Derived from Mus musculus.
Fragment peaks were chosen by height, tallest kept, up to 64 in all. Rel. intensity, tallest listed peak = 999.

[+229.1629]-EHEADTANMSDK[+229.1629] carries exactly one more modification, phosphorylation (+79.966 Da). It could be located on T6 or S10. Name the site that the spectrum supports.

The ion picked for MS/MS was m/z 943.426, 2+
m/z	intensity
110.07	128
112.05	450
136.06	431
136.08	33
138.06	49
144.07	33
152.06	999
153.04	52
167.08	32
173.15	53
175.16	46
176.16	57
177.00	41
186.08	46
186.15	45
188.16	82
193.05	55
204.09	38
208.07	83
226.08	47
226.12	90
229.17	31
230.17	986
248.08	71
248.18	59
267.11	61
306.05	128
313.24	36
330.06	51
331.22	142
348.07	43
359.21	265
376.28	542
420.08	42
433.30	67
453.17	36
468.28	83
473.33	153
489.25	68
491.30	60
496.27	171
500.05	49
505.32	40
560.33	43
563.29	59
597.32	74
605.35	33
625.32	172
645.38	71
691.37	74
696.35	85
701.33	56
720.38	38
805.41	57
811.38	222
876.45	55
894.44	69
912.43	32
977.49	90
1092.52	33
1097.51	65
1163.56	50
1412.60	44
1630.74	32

S10, not T6, is consistent with b6 at 912.43 and b8 at 1097.51. Modified at S10: [+229.1629]-EHEADTANMS[+79.9663]DK[+229.1629].

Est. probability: 0.99
Matched peaks: 110.07 [Imm-H], 230.17 [whole tag], 331.22 [a1], 359.21 [b1], 376.28 [y1], 453.17 [internal HEAD], 468.28 [a2], 489.25 [y7-H3PO4²⁺], 491.30 [y2], 496.27 [b2], 560.33 [y3-H3PO4], 597.32 [a3], 625.32 [b3], 691.37 [y4-H3PO4], 696.35 [b4], 805.41 [y5-H3PO4], 811.38 [b5], 876.45 [y6-H3PO4], 894.44 [precursor-H3PO4²⁺], 912.43 [b6], 977.49 [y7-H3PO4], 1092.52 [y8-H3PO4], 1097.51 [b8], 1163.56 [y9-H3PO4], 1412.60 [b11-H3PO4]